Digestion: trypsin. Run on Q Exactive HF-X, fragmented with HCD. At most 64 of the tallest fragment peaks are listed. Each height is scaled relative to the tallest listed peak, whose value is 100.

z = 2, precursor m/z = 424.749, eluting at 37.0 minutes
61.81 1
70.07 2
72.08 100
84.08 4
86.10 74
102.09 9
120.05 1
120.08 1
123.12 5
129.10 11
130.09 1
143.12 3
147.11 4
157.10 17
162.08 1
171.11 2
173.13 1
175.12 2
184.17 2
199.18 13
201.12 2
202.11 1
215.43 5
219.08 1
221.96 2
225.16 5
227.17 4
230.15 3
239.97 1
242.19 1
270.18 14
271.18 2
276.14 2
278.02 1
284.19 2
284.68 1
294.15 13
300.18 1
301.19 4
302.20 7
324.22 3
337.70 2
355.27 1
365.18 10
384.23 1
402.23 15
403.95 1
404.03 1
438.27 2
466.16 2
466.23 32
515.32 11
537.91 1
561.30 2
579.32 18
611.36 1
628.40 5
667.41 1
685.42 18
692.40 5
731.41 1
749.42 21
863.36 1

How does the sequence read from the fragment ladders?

The precursor at m/z 424.749, charge 2+, has a neutral mass of 847.483 Da.

y ladder, read from the C-terminal end, beginning with water plus a proton (19.018):
y1 147.11: +128.09 = K
y2 294.15: +147.04 = M(+15.99)
y3 365.18: +71.03 = A
y4 466.23: +101.05 = T
y5 579.32: +113.09 = L/I
y6 692.40: +113.08 = L/I
y7 749.42: +57.02 = G
Remaining mass between the last y ion and MH+: 99.07 = V

Beginning at a proton (1.007), read the b ions from the N-terminus:
b 157.10: +156.09 = a mass that would fit R, or G + V
b 270.18: +113.08 = L/I

VGLITAM(+15.99)K matches; calculated mass 847.484 Da. The steps do not tell L from I, so the letters chosen there are not shown by the ladders.

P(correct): 99%
Assigned peaks: 147.11 = y_1, 294.15 = y_2, 365.18 = y_3, 466.23 = y_4, 579.32 = y_5, 692.40 = y_6, 749.42 = y_7, 157.10 = b_2, 270.18 = b_3, 130.09 = y_1-17, 230.15 = y_2-64, 276.14 = y_2-18, 301.19 = y_3-64, 402.23 = y_4-64, 515.32 = y_5-64, 561.30 = y_5-18, 628.40 = y_6-64, 337.70 = y_6-18^2, 685.42 = y_7-64, 731.41 = y_7-18, 129.10 = a_2, 242.19 = a_3, 143.12 = internal-GL-28, 171.11 = internal-GL, 199.18 = internal-LI-28, 219.08 = internal-AM(+15.99), 227.17 = internal-LI, 72.08 = imm. V, 84.08 = imm. K-17, 86.10 = imm. L/I